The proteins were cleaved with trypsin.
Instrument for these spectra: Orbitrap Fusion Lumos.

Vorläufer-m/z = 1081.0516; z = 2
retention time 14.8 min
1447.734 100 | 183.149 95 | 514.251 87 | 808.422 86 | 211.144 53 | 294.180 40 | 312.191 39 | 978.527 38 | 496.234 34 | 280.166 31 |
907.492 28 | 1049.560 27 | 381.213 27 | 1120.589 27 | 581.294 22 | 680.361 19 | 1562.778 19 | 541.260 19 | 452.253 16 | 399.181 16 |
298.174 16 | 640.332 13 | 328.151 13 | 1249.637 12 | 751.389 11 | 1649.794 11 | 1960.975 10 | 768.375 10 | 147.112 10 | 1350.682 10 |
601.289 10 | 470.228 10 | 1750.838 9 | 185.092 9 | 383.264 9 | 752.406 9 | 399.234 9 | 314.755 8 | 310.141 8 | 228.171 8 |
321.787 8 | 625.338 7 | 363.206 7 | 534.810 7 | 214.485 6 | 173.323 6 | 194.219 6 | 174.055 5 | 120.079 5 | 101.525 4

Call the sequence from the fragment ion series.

For precursor m/z 1081.0516 and charge 2+: neutral mass 2160.089 Da.

y ladder (C-terminus first), start = water + proton (19.018):
y1 147.112: +128.094 = K
y2 294.180: +147.068 = F
y3 381.213: +87.033 = S
y4 452.253: +71.040 = A
y5 581.294: +129.041 = E
y6 680.361: +99.067 = V
y7 751.389: +71.028 = A
y8 808.422: +57.033 = G
y9 907.492: +99.070 = V
y10 978.527: +71.035 = A
y11 1049.560: +71.033 = A
y12 1120.589: +71.029 = A
y13 1249.637: +129.048 = E
y14 1350.682: +101.045 = T
y15 1447.734: +97.052 = P
y16 1562.778: +115.044 = D
y17 1649.794: +87.016 = S
y18 1750.838: +101.044 = T
y20 1960.975: +210.137 = a gap that may be L/I + P (this step gives no order)
Step from the final y ion to the whole peptide (MH+): 200.12 = a gap that may be L/I + S, or T + V (this step gives no order)

The steps fix <200.12><210.137>TSDPTEAAAVGAVEASFK, where a mass stands for residues that they leave open.

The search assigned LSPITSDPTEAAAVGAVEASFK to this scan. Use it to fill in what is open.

LS weighs 200.116, for the gap of 200.12.
PI weighs 210.137, for the gap of 210.137.
The peptide's calculated mass is 2160.095 Da.

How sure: high, 99%
Ions assigned: y(1) +K (147.112); y(2) +F (294.180); y(3) +S (381.213); y(4) +A (452.253); y(5) +E (581.294); y(6) +V (680.361); y(7) +A (751.389); y(8) +G (808.422); y(9) +V (907.492); y(10) +A (978.527); y(11) +A (1049.560); y(12) +A (1120.589); y(13) +E (1249.637); y(14) +T (1350.682); y(15) +P (1447.734); y(16) +D (1562.778); y(17) +S (1649.794); y(18) +T (1750.838); y(20) +PI (1960.975); b(3) +LSP (298.174); y(3)-H2O (363.206); b(3)-H2O (280.166); internal PI-CO (183.149); internal SP (185.092); internal PI (211.144); internal PTE-H2O (310.141); internal PIT (312.191); internal PTE (328.151); internal PITSD (514.251); internal PTEAAA (541.260); imm F (120.079)